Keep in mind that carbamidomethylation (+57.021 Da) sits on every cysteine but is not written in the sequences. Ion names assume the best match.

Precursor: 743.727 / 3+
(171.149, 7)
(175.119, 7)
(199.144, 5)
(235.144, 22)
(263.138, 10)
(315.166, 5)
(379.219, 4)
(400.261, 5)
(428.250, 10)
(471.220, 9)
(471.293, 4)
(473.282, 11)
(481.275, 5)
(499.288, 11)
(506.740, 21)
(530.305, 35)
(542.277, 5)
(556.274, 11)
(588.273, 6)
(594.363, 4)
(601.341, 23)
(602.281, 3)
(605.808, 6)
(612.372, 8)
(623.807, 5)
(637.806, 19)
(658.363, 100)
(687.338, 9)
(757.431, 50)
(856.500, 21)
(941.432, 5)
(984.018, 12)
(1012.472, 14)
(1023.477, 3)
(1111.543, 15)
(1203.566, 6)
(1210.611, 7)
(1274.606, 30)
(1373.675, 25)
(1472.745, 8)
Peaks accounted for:
175.119 y1+ +R
530.305 y6+
601.341 y7+ +A
658.363 y8+ +G
757.431 y9+ +V
379.219 y9++
856.500 y10+ +V
984.018 y20++
263.138 b2+ +VY
1203.566 b10+
1274.606 b11+ +A
637.806 b11++
1373.675 b12+ +V
687.338 b12++
1472.745 b13+ +V
235.144 a2+
171.149 internal VV-CO
199.144 internal VV
Hits:
1. VYPIVDHTYDAVVVGAGGAGLR, probability 90%
Monoisotopic mass: 2228.1590 Da
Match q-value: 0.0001
Protein: Succinate dehydrogenase [ubiquinone] flavoprotein subunit, mitochondrial (PSYICH_LOCUS6849, A0A9P0CTY8)
Protein positions: 52-73
Protein's organism: Psylliodes chrysocephalus
Stretches of unproven order: V1-Y2, P3-D10, G17-L21

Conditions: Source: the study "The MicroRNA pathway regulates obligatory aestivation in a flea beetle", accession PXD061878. The sample analysed here came from Psylliodes chrysocephalus. Whole bodies of four females pooled, urea/thiourea extraction, chloroform/methanol precipitation, trypsin digestion in RapiGest, C18 StageTip cleanup; nano-LC reversed phase on Q Exactive HF, data-dependent top-10 HCD, label-free quantification in MaxQuant. Sample conditions: material: whole body, adult females (pool of 4). The proteins were cleaved with trypsin. Fragmented by HCD.